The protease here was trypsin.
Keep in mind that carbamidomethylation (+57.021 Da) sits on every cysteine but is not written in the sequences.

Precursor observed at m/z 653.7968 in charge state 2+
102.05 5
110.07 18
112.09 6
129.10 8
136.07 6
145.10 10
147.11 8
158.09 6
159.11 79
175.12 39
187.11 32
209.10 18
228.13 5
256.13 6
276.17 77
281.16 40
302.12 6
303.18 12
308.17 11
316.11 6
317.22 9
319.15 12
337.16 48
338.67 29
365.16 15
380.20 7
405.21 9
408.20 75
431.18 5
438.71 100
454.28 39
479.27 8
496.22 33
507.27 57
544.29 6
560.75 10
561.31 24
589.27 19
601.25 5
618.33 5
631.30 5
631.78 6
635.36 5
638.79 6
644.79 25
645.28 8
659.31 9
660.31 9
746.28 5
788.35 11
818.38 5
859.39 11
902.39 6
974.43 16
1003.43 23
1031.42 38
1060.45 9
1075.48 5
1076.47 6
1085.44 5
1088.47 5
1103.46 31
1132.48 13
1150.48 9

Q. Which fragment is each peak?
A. [(175.12, "y1"), (276.17, "y2"), (405.21, "y3"), (561.31, "y4"), (338.67, "y5²⁺"), (438.71, "y7²⁺"), (496.22, "y8²⁺"), (560.75, "y9²⁺"), (187.11, "b2"), (431.18, "b4"), (746.28, "b7"), (902.39, "b8"), (1031.42, "b9"), (1132.48, "b10"), (158.09, "y1-NH3"), (544.29, "y4-NH3"), (659.31, "y5-NH3"), (788.35, "y6-NH3"), (859.39, "y7-NH3"), (1103.46, "y9-NH3"), (159.11, "a2"), (1003.43, "a9"), (644.79, "prec-H2O²⁺"), (645.28, "prec-NH3²⁺"), (316.11, "int(EDA)"), (102.05, "immonium E"), (112.09, "immonium R-NH3")]

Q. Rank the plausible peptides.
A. SVEDAEDRETR (99%)

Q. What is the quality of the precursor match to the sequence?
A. The calculated value is m/z 653.7971, and the resulting error is -0.5 ppm.

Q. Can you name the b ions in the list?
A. b2, b4, b7, b8, b9 and b10.

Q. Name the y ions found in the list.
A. y1, y2, y3, y4, y5, y7, y8 and y9.